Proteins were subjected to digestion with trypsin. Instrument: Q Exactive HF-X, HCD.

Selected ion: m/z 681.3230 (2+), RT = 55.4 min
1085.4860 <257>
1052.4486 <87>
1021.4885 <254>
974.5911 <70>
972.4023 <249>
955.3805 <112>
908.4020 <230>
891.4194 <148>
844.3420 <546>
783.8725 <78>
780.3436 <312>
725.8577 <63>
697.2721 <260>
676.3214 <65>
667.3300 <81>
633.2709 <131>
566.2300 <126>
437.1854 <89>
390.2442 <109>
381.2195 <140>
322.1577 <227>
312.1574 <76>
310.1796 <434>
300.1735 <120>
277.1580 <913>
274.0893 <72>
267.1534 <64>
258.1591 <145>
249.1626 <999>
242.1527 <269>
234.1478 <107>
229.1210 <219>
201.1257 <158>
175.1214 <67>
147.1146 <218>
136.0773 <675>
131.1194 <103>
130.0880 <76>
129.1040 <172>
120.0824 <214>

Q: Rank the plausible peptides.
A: YLLQFMEDM(+15.99)R, probability 0.99

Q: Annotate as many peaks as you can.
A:
* 120.0824 = immonium F
* 136.0773 = immonium Y
* 175.1214 = y1
* 242.1527 = int(LQ)
* 249.1626 = a2
* 258.1591 = y2-CH4SO
* 277.1580 = b2
* 322.1577 = y2
* 390.2442 = b3
* 437.1854 = y3
* 566.2300 = y4
* 633.2709 = y5-CH4SO
* 697.2721 = y5
* 780.3436 = y6-CH4SO
* 844.3420 = y6
* 908.4020 = y7-CH4SO
* 955.3805 = y7-NH3
* 972.4023 = y7
* 1021.4885 = y8-CH4SO
* 1085.4860 = y8

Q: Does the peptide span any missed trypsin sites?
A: Zero missed sites.

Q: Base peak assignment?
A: Ion: a2. m/z: 249.1626. Corresponds to the first 2 residues (YL), charge 1+, minus CO.